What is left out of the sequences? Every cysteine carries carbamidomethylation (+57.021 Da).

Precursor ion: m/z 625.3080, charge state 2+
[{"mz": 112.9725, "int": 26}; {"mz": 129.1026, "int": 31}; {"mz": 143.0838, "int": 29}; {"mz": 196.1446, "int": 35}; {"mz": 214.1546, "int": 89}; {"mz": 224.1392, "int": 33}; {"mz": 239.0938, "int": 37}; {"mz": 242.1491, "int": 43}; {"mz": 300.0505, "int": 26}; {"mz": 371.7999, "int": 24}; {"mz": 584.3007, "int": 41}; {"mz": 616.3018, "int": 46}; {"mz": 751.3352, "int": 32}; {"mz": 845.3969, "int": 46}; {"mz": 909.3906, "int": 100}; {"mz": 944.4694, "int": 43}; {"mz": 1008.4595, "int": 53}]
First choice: QLVSAEEM(ox)AQK [0.90]
Formula: C51H88N14O20S; Monoisotopic mass: 1248.6020 Da; Share of listed intensity explained: 70%; Bonds covered: 3 of 10; Protein: Methylisocitrate lyase (BATR1942_10365, A0ABM5LYM6); Location: 136-146; Protein's organism: Bacillus atrophaeus; Measured neutral mass: 1248.601 Da; Order not shown by the fragments: Q1-L2, S4-A5, E6-K11
Fragment matches:
[{"mz": 112.9725, "int": 26} ?; {"mz": 129.1026, "int": 31} y1-H2O+; {"mz": 143.0838, "int": 29} ?; {"mz": 196.1446, "int": 35} ?; {"mz": 214.1546, "int": 89} a2+; {"mz": 224.1392, "int": 33} b2-H2O+; {"mz": 239.0938, "int": 37} ?; {"mz": 242.1491, "int": 43} b2+; {"mz": 300.0505, "int": 26} ?; {"mz": 371.7999, "int": 24} ?; {"mz": 584.3007, "int": 41} ?; {"mz": 616.3018, "int": 46} parent-H2O++; {"mz": 751.3352, "int": 32} y6+; {"mz": 845.3969, "int": 46} y8-CH4SO+; {"mz": 909.3906, "int": 100} y8+; {"mz": 944.4694, "int": 43} y9-CH4SO+; {"mz": 1008.4595, "int": 53} y9+]

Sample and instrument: Sample: Bacillus atrophaeus ATCC 9372. The protein sample was treated with trypsin for digestion. Data were collected on Q Exactive HF.